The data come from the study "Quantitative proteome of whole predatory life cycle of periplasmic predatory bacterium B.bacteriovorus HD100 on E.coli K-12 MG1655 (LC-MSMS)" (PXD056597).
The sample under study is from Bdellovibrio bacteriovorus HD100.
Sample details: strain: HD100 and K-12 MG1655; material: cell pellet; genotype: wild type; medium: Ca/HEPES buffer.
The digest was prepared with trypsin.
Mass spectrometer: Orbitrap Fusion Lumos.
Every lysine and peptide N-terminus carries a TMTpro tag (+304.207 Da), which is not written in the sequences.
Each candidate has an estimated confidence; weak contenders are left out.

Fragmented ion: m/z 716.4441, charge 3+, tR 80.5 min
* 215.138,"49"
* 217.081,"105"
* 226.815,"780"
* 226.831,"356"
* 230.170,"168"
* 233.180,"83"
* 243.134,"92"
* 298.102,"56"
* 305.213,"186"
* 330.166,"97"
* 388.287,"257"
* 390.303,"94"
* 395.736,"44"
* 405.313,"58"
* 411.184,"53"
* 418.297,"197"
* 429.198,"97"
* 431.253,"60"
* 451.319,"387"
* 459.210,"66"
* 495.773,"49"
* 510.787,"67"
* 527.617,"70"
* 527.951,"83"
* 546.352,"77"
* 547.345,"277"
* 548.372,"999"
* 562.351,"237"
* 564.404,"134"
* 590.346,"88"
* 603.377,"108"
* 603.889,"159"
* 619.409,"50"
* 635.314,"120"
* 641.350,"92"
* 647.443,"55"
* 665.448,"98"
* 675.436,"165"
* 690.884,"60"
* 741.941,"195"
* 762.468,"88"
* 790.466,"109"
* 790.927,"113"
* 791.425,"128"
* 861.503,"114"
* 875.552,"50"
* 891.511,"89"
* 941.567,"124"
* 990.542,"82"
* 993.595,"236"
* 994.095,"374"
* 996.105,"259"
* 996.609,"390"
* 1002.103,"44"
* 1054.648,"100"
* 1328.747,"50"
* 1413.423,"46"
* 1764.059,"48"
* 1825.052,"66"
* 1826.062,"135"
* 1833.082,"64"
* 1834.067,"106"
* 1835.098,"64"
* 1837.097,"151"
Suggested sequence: IQKDLFETLK (very high, 99%)
PTMs: only the fixed ones | Calculated mass: 2146.3183 Da | Error: -3.7 ppm | Matched intensity: 22% | Cleavages seen: 7 of 9 | From protein: Uncharacterized protein (Bd2223, Q6ML03) | Location: 13-22 | Protein's organism: Bdellovibrio bacteriovorus | Precursor neutral mass: 2146.310 Da | Residues whose order the peaks leave open: K3-D4, F6-E7
Labelled peaks:
* 215.138,"49" [n/a]
* 217.081,"105" [n/a]
* 226.815,"780" [n/a]
* 226.831,"356" [n/a]
* 230.170,"168" [n/a]
* 233.180,"83" [n/a]
* 243.134,"92" [n/a]
* 298.102,"56" [n/a]
* 305.213,"186" [whole tag]
* 330.166,"97" [n/a]
* 388.287,"257" [n/a]
* 390.303,"94" [a1]
* 395.736,"44" [n/a]
* 405.313,"58" [n/a]
* 411.184,"53" [n/a]
* 418.297,"197" [b1]
* 429.198,"97" [n/a]
* 431.253,"60" [n/a]
* 451.319,"387" [y1]
* 459.210,"66" [n/a]
* 495.773,"49" [n/a]
* 510.787,"67" [n/a]
* 527.617,"70" [n/a]
* 527.951,"83" [n/a]
* 546.352,"77" [b2]
* 547.345,"277" [b4++]
* 548.372,"999" [n/a]
* 562.351,"237" [n/a]
* 564.404,"134" [y2]
* 590.346,"88" [n/a]
* 603.377,"108" [n/a]
* 603.889,"159" [b5++]
* 619.409,"50" [n/a]
* 635.314,"120" [n/a]
* 641.350,"92" [n/a]
* 647.443,"55" [y3-H2O]
* 665.448,"98" [y3]
* 675.436,"165" [n/a]
* 690.884,"60" [n/a]
* 741.941,"195" [b7++]
* 762.468,"88" [n/a]
* 790.466,"109" [n/a]
* 790.927,"113" [n/a]
* 791.425,"128" [n/a]
* 861.503,"114" [n/a]
* 875.552,"50" [n/a]
* 891.511,"89" [n/a]
* 941.567,"124" [y5]
* 990.542,"82" [n/a]
* 993.595,"236" [n/a]
* 994.095,"374" [n/a]
* 996.105,"259" [n/a]
* 996.609,"390" [n/a]
* 1002.103,"44" [n/a]
* 1054.648,"100" [y6]
* 1328.747,"50" [n/a]
* 1413.423,"46" [n/a]
* 1764.059,"48" [n/a]
* 1825.052,"66" [n/a]
* 1826.062,"135" [n/a]
* 1833.082,"64" [n/a]
* 1834.067,"106" [n/a]
* 1835.098,"64" [n/a]
* 1837.097,"151" [n/a]